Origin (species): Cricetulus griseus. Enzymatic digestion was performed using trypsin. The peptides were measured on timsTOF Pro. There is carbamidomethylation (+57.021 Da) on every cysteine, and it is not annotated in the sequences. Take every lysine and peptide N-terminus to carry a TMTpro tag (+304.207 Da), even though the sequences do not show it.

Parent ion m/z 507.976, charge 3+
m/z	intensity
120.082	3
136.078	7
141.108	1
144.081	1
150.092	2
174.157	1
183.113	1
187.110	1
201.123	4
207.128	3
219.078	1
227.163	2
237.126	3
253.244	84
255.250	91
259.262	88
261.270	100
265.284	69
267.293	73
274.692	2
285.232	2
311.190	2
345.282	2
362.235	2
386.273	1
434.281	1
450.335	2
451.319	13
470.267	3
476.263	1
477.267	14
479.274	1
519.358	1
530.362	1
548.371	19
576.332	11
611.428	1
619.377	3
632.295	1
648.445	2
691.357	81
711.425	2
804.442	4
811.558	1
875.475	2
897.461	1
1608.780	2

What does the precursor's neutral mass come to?
With 1.00728 as the proton mass, (m/z − 1.00728) × 3 = 1520.906 Da.

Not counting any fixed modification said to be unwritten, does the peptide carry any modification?
Modifications to report: none.

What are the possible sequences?
GDVDLAVPK - confident

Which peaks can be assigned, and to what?
- 274.692: y2++
- 362.235: b1
- 451.319: y1
- 477.267: b2
- 530.362: y2-H2O
- 548.371: y2
- 576.332: b3
- 691.357: b4
- 804.442: b5
- 875.475: b6

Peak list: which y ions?
y1 and y2.